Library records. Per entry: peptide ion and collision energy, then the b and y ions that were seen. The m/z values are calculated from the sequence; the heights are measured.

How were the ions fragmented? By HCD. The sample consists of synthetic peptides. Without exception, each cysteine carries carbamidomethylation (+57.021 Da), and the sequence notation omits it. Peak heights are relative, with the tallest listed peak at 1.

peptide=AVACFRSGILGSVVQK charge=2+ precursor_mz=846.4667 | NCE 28
```
147.113; 0.78 [y1]
242.150; 0.16 [b3]
275.171; 0.43 [y2]
374.240; 0.50 [y3]
425.205; 0.64 [b8(2+)]
538.289; 0.17 [b10(2+)]
610.316; 0.21 [b12(2+)]
659.850; 0.23 [b13(2+)]
725.895; 0.27 [y13(2+)]
761.414; 0.19 [y14(2+)]
792.382; 0.29 [b7]
849.404; 0.17 [b8]
962.488; 0.22 [b9]
1075.572; 0.58 [b10]
1219.625; 0.36 [b12]
1318.694; 0.59 [b13]
1417.762; 1.00 [b14]
```

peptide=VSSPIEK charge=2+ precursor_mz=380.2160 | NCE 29
```
147.113; 0.09 [y1]
187.108; 0.19 [b2]
243.650; 0.10 [y4(2+)]
276.155; 0.33 [y2]
287.166; 0.03 [y5(2+)]
371.193; 0.02 [b4]
389.239; 0.09 [y3]
484.277; 0.04 [b5]
486.292; 0.66 [y4]
573.324; 0.47 [y5]
660.356; 1.00 [y6]
```

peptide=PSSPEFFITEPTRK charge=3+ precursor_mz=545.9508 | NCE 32
```
147.113; 0.17 [y1]
185.092; 0.16 [b2]
251.161; 0.12 [y4(2+)]
272.124; 0.05 [b3]
303.214; 0.04 [y2]
366.206; 0.10 [y6(2+)]
369.177; 0.03 [b4]
404.262; 0.04 [y3]
422.748; 0.08 [y7(2+)]
498.219; 0.19 [b5]
501.314; 0.83 [y4]
569.816; 0.04 [y9(2+)]
630.357; 0.28 [y5]
634.338; 0.04 [y10(2+)]
645.288; 0.41 [b6]
682.864; 0.17 [y11(2+)]
726.380; 0.07 [y12(2+)]
731.405; 1.00 [y6]
769.896; 0.11 [y13(2+)]
792.356; 0.28 [b7]
844.489; 0.32 [y7]
991.557; 0.10 [y8]
1138.625; 0.05 [y9]
```

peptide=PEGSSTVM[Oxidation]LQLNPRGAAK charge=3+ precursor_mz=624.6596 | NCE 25
```
147.113; 0.08 [y1]
218.150; 0.03 [y2]
227.103; 0.43 [b2]
284.124; 0.05 [b3]
300.185; 0.03 [y6(2+)]
371.156; 0.05 [b4]
534.320; 0.03 [y10(2+)]
599.362; 0.09 [y6]
607.837; 0.07 [y11(2+)]
657.372; 0.05 [y12(2+)]
658.304; 0.05 [b7]
713.405; 0.10 [y7]
751.411; 0.16 [y14(2+)]
794.927; 0.07 [y15(2+)]
805.340; 0.04 [b8]
823.438; 1.00 [y16(2+)]
826.489; 0.08 [y8]
827.914; 0.05 [b16(2+)]
863.433; 0.10 [b17(2+)]
887.959; 0.47 [y17(2+)]
954.548; 0.04 [y9]
1046.482; 0.04 [b10]
```

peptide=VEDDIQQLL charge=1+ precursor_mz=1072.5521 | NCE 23
```
245.186; 0.03 [y2]
373.245; 0.05 [y3]
459.172; 0.05 [b4]
501.303; 0.24 [y4]
572.256; 0.16 [b5]
700.315; 0.34 [b6]
828.373; 0.67 [b7]
941.457; 1.00 [b8]
```

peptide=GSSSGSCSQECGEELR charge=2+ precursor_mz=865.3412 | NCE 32
```
145.061; 0.10 [b2]
175.119; 0.24 [y1]
232.093; 0.07 [b3]
288.203; 0.34 [y2]
319.125; 0.04 [b4]
417.246; 0.27 [y3]
463.178; 0.04 [b6]
546.288; 0.08 [y4]
603.310; 0.49 [y5]
623.209; 0.02 [b7]
634.256; 0.09 [y10(2+)]
677.772; 0.03 [y11(2+)]
706.282; 0.04 [y12(2+)]
749.798; 0.04 [y13(2+)]
763.340; 0.81 [y6]
793.315; 0.05 [y14(2+)]
838.300; 0.03 [b9]
892.383; 0.80 [y7]
967.342; 0.04 [b10]
1020.441; 0.49 [y8]
1107.474; 1.00 [y9]
1267.504; 0.61 [y10]
1354.536; 0.34 [y11]
1411.558; 0.48 [y12]
1498.590; 0.13 [y13]
1585.622; 0.04 [y14]
```

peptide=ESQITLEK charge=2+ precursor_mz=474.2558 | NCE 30
```
147.113; 0.71 [y1]
217.082; 0.03 [b2]
276.155; 0.12 [y2]
366.219; 0.11 [y6(2+)]
389.239; 0.25 [y3]
409.735; 1.00 [y7(2+)]
559.272; 0.05 [b5]
672.356; 0.26 [b6]
731.430; 0.34 [y6]
801.399; 0.16 [b7]
818.462; 0.48 [y7]
```

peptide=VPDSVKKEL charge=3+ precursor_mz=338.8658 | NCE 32
```
132.102; 0.40 [y1]
197.128; 0.33 [b2]
261.145; 0.04 [y2]
308.705; 0.03 [y5(2+)]
352.221; 0.20 [y6(2+)]
389.239; 1.00 [y3]
399.187; 0.21 [b4]
409.735; 0.25 [y7(2+)]
458.261; 0.65 [y8(2+)]
517.334; 0.97 [y4]
616.403; 0.16 [y5]
703.435; 0.47 [y6]
818.462; 0.64 [y7]
```

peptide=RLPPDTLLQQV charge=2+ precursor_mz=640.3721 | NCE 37
```
118.086; 0.11 [y1]
246.145; 0.20 [y2]
270.192; 0.22 [b2]
340.690; 0.03 [b6(2+)]
367.245; 0.04 [b3]
579.325; 0.68 [b5]
680.373; 0.72 [b6]
793.457; 1.00 [b7]
906.541; 0.67 [b8]
1034.599; 0.48 [b9]
```